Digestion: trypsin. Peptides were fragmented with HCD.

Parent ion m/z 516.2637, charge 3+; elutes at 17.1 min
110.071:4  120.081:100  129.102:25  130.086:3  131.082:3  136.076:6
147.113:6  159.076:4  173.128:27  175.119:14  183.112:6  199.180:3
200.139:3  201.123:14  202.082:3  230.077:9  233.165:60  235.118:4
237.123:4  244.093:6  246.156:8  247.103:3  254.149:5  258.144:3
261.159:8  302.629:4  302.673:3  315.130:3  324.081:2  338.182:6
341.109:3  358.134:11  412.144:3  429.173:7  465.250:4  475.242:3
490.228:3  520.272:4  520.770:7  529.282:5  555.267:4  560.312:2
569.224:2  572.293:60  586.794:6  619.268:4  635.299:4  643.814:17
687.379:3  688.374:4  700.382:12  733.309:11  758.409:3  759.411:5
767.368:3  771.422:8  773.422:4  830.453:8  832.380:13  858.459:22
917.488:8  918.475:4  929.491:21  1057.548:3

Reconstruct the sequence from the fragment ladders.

Precursor m/z 516.2637, charge 3+, neutral mass 1545.769 Da.

Start at 19.018 (water plus a proton) and follow the y series from the C-terminus:
y1 175.119: +156.101 = R
y2 338.182: +163.063 = Y
y3 475.242: +137.060 = H
y4 572.293: +97.051 = P
y5 700.382: +128.089 = K
y6 771.422: +71.040 = A
y7 858.459: +87.037 = S
y8 929.491: +71.032 = A
y9 1057.548: +128.057 = Q
Between the last y ion and the whole peptide (MH+): 489.23 = a stretch of undetermined residues

b ions: N-terminus first, starting mass one proton (1.007):
b2 261.159: +260.152 = a gap that fits F + L/I (order open)
b4 490.228: +229.069 = a gap that fits D + N (order open)

Combined: [260.152][229.069]QASAKPHYR. These steps give only the mass of each gap.

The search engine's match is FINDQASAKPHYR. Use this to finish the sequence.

260.152 = FI (calculated 260.152)
229.069 = ND (calculated 229.070)
Whole peptide: calculated 1545.769 Da, measured 1545.769.

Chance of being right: 99%
Assigned peaks: 175.119 y1, 338.182 y2, 475.242 y3, 572.293 y4, 700.382 y5, 771.422 y6, 858.459 y7, 929.491 y8, 465.250 y8++, 1057.548 y9, 529.282 y9++, 586.794 y10++, 643.814 y11++, 261.159 b2, 490.228 b4, 555.267 y4-NH3, 520.272 y9-H2O++, 520.770 y9-NH3++, 635.299 y11-NH3++, 233.165 a2, 131.082 internal-AS-CO, 159.076 internal-AS, 200.139 internal-AK, 202.082 internal-ND-CO, 230.077 internal-ND, 235.118 internal-PH, 244.093 internal-DQ, 315.130 internal-DQA, 358.134 internal-NDQ, 429.173 internal-NDQA, 110.071 immonium H, 120.081 immonium F, 136.076 immonium Y